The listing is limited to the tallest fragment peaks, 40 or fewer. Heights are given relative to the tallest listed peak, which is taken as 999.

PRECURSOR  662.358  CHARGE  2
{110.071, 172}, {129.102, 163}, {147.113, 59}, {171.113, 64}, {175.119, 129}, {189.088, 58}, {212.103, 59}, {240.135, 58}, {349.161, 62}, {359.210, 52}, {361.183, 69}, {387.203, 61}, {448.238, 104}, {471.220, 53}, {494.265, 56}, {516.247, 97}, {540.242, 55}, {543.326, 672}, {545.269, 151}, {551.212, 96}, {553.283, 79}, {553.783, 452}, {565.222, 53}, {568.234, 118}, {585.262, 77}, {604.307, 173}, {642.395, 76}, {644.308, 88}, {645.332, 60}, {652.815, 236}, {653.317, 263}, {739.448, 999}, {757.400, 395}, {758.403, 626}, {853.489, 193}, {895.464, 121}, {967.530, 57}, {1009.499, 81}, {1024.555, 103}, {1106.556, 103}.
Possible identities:
  LGEGNNPVPVTAR - secure
Chemical formula: C56H94N18O19
Theoretical neutral mass: 1322.6943 Da
Explained intensity: 38%
Bond coverage: 8 of 12
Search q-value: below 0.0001
Protein: MCM family related protein (MMP1024, Q6LYG7)
Location: 570-582
Order not fixed by the main ion series: L1-G2, P9-A12
What each peak is:
ion	m/z
y7	739.448
y5	543.326
y8	853.489
y1	175.119
b6-17	568.234
y10	1024.555
b6	585.262
y6	642.395
b2	171.113
y9	967.530
b5	471.220

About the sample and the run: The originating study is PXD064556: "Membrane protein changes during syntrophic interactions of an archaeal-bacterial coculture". Species in the dataset: Nitratidesulfovibrio vulgaris str. Hildenborough and Methanococcus maripaludis S2. Conditions of this sample: treatment: monoculture; material: whole cells; medium: CCMA medium, anaerobic, 37 °C; time: stationary phase. Cleaved with trypsin. MS instrument: Orbitrap Exploris 480 | fragmentation: HCD.